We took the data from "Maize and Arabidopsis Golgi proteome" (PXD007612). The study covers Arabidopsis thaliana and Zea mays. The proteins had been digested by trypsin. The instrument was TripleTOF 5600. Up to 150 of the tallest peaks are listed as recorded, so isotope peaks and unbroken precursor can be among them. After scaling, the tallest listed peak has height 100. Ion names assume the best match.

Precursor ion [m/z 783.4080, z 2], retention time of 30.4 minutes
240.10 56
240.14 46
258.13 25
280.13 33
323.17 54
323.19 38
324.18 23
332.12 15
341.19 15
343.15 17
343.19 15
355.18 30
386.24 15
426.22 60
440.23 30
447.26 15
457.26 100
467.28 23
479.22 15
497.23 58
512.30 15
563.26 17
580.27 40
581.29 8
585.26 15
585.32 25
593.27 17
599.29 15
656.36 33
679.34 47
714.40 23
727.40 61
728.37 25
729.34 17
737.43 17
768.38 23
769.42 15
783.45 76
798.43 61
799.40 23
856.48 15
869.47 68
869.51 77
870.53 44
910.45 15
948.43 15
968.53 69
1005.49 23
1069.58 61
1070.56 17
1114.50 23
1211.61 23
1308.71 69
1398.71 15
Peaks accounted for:
457.26	y4
585.32	y5
656.36	y6
727.40	y7
798.43	y8
869.47	y9
968.53	y10
1069.58	y11
1211.61	y13
1308.71	y14
426.22	b4
497.23	b5
768.38	b8
910.45	b10
440.23	y4-NH3
240.10	b2-H2O
479.22	b5-H2O
580.27	b6-H2O
679.34	b7-H2O
240.14	int PAA
341.19	int PAAT
Best match: [Acetyl]-SQPAATVAAAAQPQGR, 0.99
Mass error: +3.6 ppm; Cleavages seen: 11 of 15; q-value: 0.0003; Observed mass: 1564.801 Da